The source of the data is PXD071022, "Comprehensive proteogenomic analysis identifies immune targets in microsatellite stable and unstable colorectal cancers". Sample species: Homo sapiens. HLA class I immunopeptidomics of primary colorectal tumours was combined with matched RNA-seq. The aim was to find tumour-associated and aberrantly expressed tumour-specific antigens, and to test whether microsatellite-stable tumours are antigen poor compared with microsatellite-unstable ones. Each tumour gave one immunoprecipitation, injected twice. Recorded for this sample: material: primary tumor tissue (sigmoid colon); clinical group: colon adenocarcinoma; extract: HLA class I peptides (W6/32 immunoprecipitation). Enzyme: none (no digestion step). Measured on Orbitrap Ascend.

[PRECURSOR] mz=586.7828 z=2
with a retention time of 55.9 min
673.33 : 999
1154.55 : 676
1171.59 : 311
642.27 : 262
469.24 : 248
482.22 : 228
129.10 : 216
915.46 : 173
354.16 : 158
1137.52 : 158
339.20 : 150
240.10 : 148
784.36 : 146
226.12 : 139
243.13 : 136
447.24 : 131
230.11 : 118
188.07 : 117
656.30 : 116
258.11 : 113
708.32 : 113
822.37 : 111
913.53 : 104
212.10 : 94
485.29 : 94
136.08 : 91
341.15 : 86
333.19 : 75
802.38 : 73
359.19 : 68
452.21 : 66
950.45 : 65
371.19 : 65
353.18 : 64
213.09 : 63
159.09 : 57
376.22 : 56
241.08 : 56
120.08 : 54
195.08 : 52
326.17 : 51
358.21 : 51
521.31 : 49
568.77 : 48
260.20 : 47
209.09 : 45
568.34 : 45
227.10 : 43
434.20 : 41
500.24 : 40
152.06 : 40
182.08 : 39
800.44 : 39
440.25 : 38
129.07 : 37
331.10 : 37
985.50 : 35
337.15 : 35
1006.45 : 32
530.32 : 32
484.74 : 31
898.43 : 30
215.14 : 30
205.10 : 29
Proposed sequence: QELEPENKW (0.99)
Modified residues: none | Elemental formula: C52H77N13O18 | Calculated mass: 1171.5510 Da | Error: +0.1 ppm | Share of listed intensity explained: 52% | Bond coverage: 6 of 8 | Protein match: Geranylgeranyl transferase type-2 subunit alpha (RABGGTA, Q92696) | Taxon: Homo sapiens | Order not fixed by the main ion series: Q1-E2, P5-E6
Ion assignments: 673.33 (y5); 469.24 (internal PENK); 482.22 (b4-H2O); 915.46 (y7); 354.16 (b3-NH3); 240.10 (b2-H2O); 784.36 (y6-H2O); 243.13 (internal EL); 447.24 (y3); 230.11 (a2); 656.30 (y5-NH3); 258.11 (b2); 708.32 (b6-H2O); 822.37 (b7-H2O); 341.15 (internal PEN); 333.19 (y2); 802.38 (y6); 950.45 (b8-H2O); 371.19 (b3); 353.18 (b3-H2O); 159.09 (imm(W)); 241.08 (b2-NH3); 209.09 (internal EP-H2O); 227.10 (internal EP); 500.24 (b4); 484.74 (b8 2+); 898.43 (y7-NH3); 215.14 (internal EL-CO); 205.10 (y1)